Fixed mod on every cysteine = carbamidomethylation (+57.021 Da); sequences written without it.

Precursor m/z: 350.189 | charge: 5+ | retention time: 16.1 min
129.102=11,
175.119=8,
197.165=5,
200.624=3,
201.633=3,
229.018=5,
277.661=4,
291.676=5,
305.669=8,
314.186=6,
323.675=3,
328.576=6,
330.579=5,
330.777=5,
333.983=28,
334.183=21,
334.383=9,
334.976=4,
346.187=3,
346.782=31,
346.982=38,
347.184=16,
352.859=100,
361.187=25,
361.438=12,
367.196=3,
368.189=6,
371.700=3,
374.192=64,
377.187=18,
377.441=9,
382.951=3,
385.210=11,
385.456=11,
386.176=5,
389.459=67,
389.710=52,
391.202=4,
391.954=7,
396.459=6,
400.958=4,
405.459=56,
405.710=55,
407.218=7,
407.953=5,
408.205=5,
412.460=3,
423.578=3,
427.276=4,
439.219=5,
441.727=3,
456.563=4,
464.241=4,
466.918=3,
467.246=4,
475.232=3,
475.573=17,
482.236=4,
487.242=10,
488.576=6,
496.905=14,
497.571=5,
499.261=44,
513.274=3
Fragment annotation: y1 = 175.119 | y3²⁺ = 201.633 | y5²⁺ = 323.675 | y6²⁺ = 367.196 | y8²⁺ = 439.219 | y10³⁺ = 374.192 | b6²⁺ = 314.186 | y5-CH4SO²⁺ = 291.676 | y8-CH4SO²⁺ = 407.218 | b6-NH3²⁺ = 305.669 | b10-NH3²⁺ = 499.261 | p-NH3⁵⁺ = 346.782 | p-NH3⁵⁺+i = 346.982 | p-NH3⁵⁺+2i = 347.184
Peptide call: KLGGRDSRSGSPM[Oxidation]ARR [0.90]
Chemical formula: C68H123N29O23S; Intensity explained: 27%; Neutral mass: 1745.909 Da

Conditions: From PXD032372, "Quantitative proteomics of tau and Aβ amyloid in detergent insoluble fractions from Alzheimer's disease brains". The sample was obtained from Homo sapiens. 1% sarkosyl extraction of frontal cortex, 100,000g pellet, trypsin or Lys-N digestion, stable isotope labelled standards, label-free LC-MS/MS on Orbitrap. Recorded for this sample: material: frontal cortex; clinical group: Alzheimer's disease. Proteolysis was carried out with Lys-N. Mass spectrometer: Orbitrap Eclipse. Fragmentation method: HCD.